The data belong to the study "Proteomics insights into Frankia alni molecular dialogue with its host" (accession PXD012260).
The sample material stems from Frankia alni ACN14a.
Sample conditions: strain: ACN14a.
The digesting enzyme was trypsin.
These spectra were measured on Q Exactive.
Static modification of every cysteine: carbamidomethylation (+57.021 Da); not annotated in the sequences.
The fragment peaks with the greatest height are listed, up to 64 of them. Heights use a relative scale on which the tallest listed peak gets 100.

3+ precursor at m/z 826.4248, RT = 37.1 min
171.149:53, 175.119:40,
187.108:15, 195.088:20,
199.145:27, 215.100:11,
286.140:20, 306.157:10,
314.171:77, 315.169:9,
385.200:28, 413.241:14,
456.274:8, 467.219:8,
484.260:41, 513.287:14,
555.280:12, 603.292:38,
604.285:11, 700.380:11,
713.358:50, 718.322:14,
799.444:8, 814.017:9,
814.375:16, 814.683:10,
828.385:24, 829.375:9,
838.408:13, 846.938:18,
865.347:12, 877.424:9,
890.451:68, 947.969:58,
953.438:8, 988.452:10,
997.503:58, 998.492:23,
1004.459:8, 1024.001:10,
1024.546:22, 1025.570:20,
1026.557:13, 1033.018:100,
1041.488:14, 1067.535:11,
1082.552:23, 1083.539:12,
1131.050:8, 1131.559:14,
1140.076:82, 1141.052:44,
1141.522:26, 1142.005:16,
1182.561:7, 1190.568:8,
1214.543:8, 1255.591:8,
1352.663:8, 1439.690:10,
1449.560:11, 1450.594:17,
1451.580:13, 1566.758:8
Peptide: VVDVAVDSPRPTTVGGVDGTAPPDR (confident, 99%)
Formula: C105H173N31O38
Calculated mass: 2476.2558 Da
Intensity explained: 55%
Neutral mass: 2476.253 Da
Fragment assignments: a2 (171.149); y1 (175.119); b2 (199.145); int DVA (286.140); b3 (314.171); int TVGG (315.169); b4 (413.241); y4-17 (467.219); y7 (713.358); y8 (828.385); y17^2+ (846.938); y18^2+ (890.451); y19^2+ (947.969); b21^2+ (997.503); y21-18^2+ (1024.001); y21^2+ (1033.018); y11 (1041.488); y22^2+ (1082.552); y23-18^2+ (1131.050); y23-17^2+ (1131.559); y23^2+ (1140.076)